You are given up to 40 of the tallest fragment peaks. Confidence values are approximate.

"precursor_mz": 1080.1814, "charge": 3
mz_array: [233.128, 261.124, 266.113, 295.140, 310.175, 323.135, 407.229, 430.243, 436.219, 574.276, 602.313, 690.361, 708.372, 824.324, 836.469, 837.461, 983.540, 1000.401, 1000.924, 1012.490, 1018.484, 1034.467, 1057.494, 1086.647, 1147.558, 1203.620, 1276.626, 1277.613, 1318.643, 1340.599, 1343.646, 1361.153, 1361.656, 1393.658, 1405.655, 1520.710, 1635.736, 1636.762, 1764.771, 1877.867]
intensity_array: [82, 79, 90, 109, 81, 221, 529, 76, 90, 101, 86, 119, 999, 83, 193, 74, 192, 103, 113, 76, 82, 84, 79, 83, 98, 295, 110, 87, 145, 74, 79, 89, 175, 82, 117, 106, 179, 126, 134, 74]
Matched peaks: 310.175: y2 +YK | 407.229: y3 +P | 708.372: y6 +PGF | 836.469: y7 +K | 983.540: y8 +F | 1203.620: y10 +GY | 602.313: y10++ | 1318.643: y11 +D | 1405.655: y12 +S | 1520.710: y13 +D | 1635.736: y14 +D | 1764.771: y15 +E | 1877.867: y16 +L | 824.324: b8 | 1034.467: b10 +PL | 1147.558: b11 +L | 1361.656: b13 +LT | 1343.646: b13-H2O | 233.128: internal PY-CO | 261.124: internal PY | 430.243: internal FKPG
Peptide candidates:
1. EGPGLSM(ox)NPLLLTLEDDSDGYFKPGFPYK plus a sodium ion in place of a proton (+21.982 Da), site not determined (0.75)
2. EGP(ox)GLSMNPLLLTLEDDSDGYFKPGFPYK with a sodium ion in place of a proton (+21.982 Da); the site is not settled (0.15)
Same sequence; the site is what is uncertain.
Precursor neutral mass: 3237.522 Da

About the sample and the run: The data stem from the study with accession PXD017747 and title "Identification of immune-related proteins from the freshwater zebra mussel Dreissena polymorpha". The material is from Dreissena polymorpha. Digestion: trypsin. Spectra were acquired on Q Exactive HF.